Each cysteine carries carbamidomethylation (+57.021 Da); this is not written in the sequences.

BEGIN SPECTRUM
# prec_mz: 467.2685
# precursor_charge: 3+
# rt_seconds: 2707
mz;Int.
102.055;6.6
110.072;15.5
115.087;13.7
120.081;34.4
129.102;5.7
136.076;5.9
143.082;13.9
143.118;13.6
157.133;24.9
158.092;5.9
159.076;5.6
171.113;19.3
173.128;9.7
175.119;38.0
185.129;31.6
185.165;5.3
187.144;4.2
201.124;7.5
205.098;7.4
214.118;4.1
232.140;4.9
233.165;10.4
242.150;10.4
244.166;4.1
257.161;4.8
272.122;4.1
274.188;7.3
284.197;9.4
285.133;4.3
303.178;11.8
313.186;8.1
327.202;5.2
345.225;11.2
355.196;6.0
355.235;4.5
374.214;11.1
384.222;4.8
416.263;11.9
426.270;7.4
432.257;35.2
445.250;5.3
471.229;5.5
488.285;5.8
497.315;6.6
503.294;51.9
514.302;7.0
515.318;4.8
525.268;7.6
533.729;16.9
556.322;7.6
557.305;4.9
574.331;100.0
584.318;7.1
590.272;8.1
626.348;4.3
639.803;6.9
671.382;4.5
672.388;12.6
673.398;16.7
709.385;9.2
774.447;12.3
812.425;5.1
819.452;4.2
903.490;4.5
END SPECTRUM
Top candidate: LAVAAAETVAASAVR
Est. probability: 99%
PTMs: none | Monoisotopic mass: 1398.7831 Da | Error: +0.4 ppm | Intensity explained: 66% | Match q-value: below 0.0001 | Source protein: Magnesium chelatase (FRAAL6214, Q0RCI7) | Protein positions: 303-317 | Neutral mass: 1398.784 Da | Residues whose order the peaks leave open: L1-A2
Assigned peaks: 574.331 is y6; 503.294 is y5; 175.119 is y1; 432.257 is y4; 185.129 is b2; 157.133 is a2; 171.113 is internal AV; 673.398 is y7; 143.082 is internal AA; 115.087 is internal AA-CO; 143.118 is internal AV-CO; 774.447 is y8; 345.225 is y3; 242.150 is internal AVA; 173.128 is internal TV-CO; 284.197 is b3; 709.385 is b8-H2O; 313.186 is internal AVAA; 556.322 is y6-H2O; 201.124 is internal TV; 426.270 is b5; 274.188 is y2; 102.055 is imm. E; 158.092 is y1-NH3; 159.076 is internal AS; 557.305 is y6-NH3; 257.161 is y2-NH3; 355.235 is b4; 903.490 is y9; 626.348 is b7; 272.122 is internal AAE; 214.118 is internal AAA

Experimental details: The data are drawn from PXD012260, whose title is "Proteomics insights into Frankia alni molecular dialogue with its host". Biological source: Frankia alni ACN14a. Recorded for this sample: strain: ACN14a. Protease: trypsin. Spectrometer: Q Exactive.